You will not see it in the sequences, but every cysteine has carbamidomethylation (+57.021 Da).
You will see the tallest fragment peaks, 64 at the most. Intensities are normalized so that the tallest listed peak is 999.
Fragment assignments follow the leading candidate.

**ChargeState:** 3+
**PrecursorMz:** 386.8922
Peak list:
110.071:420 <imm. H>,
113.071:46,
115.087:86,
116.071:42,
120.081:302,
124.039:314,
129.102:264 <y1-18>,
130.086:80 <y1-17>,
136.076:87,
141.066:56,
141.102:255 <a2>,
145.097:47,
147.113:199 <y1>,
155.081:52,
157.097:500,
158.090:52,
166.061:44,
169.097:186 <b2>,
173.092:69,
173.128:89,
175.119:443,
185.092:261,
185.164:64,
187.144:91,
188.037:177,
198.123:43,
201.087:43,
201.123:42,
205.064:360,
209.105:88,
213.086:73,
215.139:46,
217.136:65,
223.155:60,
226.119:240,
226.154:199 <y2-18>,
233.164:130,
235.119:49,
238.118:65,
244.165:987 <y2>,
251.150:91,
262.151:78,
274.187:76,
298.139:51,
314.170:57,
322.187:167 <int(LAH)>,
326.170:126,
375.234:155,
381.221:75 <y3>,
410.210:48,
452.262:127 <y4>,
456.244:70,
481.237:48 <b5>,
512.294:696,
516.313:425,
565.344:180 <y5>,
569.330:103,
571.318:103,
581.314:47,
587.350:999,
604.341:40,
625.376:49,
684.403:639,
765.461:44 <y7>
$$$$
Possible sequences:
1) APQPSILAHPK [near certain]
Mods: none
Formula: C53H87N15O14
Calculated mass: 1157.6557 Da
Bond coverage: 8 of 10
Neutral mass: 1157.655 Da
Residues whose order the peaks leave open: A1-P2, Q3-P4

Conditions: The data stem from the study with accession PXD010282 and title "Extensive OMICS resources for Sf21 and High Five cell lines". The study covers Spodoptera frugiperda and Trichoplusia ni. The sample: strain: Sf21; material: cells; extract: tryptic peptides, high pH reversed-phase prefractionated; method: MaxQuant Andromeda peak list, HCD FTMS. Digestion was done with trypsin. Processing: isotope clusters collapsed and converted to charge 1; other peaks left as measured.